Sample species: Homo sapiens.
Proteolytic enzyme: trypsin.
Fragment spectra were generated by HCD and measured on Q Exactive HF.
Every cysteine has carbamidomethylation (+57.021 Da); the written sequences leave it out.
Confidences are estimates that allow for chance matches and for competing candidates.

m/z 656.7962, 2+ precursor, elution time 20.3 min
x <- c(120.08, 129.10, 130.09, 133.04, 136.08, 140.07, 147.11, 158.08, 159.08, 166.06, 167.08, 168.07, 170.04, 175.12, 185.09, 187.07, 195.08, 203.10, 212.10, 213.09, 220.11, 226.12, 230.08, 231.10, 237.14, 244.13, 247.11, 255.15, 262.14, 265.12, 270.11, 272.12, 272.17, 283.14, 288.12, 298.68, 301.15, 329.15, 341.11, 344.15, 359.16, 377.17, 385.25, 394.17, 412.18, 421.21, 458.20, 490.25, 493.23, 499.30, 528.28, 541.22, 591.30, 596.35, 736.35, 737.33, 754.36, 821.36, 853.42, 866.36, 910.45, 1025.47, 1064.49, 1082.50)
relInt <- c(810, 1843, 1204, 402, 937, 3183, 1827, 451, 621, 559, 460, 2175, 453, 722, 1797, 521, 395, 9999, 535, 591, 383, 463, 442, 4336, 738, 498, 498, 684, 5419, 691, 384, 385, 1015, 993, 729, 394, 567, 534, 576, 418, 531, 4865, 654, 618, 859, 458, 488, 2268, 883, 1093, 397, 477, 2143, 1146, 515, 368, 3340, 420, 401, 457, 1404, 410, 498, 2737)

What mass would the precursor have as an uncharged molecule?
1311.578 Da, where the mass equals 2 times (m/z − 1.00728).

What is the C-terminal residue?
That is lysine (K).

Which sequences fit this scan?
TEGDGVYTLN[Deamidated]DK
Confidence: 99%

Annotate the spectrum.
129.10 = y1-H2O, 130.09 = y1-NH3, 136.08 = Imm-Y, 147.11 = y1, 159.08 = internal EG-CO, 187.07 = internal EG, 203.10 = a2, 213.09 = b2-H2O, 230.08 = internal GDG, 231.10 = b2, 244.13 = y2-H2O, 247.11 = internal YT-H2O, 262.14 = y2, 265.12 = internal YT, 270.11 = b3-H2O, 272.12 = internal DGV, 288.12 = b3, 329.15 = internal GDGV, 344.15 = internal LN[Deamidated]D, 359.16 = y3-H2O, 377.17 = y3, 421.21 = internal GVYT, 490.25 = y4, 493.23 = internal YTLN[Deamidated], 541.22 = b6-H2O, 591.30 = y5, 736.35 = y6-H2O, 737.33 = y6-NH3, 754.36 = y6, 853.42 = y7, 910.45 = y8, 1025.47 = y9, 1064.49 = y10-H2O, 1082.50 = y10

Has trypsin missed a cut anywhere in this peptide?
Missed sites: 0.

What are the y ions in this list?
y1, y2, y3, y4, y5, y6, y7, y8, y9 and y10.

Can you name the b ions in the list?
b2 and b3.

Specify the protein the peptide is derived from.
Haptoglobin (HP, P00738), residues 60 to 71 (other genes whose proteins hold it: 1).